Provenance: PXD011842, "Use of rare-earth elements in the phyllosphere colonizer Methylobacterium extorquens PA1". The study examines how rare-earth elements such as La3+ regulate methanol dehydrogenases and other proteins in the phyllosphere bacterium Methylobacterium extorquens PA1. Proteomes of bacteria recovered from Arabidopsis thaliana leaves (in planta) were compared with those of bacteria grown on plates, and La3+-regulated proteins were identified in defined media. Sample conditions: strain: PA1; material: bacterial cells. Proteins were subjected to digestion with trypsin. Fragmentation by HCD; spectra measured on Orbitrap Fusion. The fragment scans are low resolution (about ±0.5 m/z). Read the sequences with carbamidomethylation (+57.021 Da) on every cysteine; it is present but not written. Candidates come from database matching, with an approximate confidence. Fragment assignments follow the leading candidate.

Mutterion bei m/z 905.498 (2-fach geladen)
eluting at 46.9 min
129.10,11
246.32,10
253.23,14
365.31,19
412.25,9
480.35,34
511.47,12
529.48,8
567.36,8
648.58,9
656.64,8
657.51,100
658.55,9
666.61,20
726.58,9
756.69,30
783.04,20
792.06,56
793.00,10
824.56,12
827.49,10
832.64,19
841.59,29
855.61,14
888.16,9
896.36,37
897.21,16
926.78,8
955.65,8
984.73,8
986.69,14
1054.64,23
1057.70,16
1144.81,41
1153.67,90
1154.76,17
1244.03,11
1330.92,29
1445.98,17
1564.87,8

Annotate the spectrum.
y2 +VK = 246.32 | y7 = 657.51 | y8 +V = 756.69 | y9 +V = 855.61 | y10 +M = 986.69 | y11 +A = 1057.70 | y11^2+ = 529.48 | y12 +S = 1144.81 | y14 +SV = 1330.92 | y15 +D = 1445.98 | y16^2+ +H = 792.06 | y17^2+ +V = 841.59 | b3 +KVH = 365.31 | b4 +D = 480.35 | b5 +S = 567.36 | b6 +V = 666.61 | b8 +SA = 824.56 | b9 +M = 955.65 | b10 +V = 1054.64 | b11 +V = 1153.67 | b15^2+ = 726.58 | b16 +L = 1564.87 | b6-18 = 648.58 | b16^2+ or y16-18^2+ = 783.04 | b17^2+ or y17-18^2+ = 832.64 | prec-18^2+ = 896.36 | y7 M+1 = 658.55 | b11 M+1 = 1154.76

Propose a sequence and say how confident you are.
KVHDSVSAMVVPGSGLVK
How sure: high, 99%

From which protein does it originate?
3-isopropylmalate dehydratase large subunit (leuC, B7KRK4), residues 368 to 385.

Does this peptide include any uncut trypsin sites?
1, after K1.

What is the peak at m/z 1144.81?
For m/z 1144.81, the assignment is y12: the last 12 residues (SAMVVPGSGLVK), charge 1+.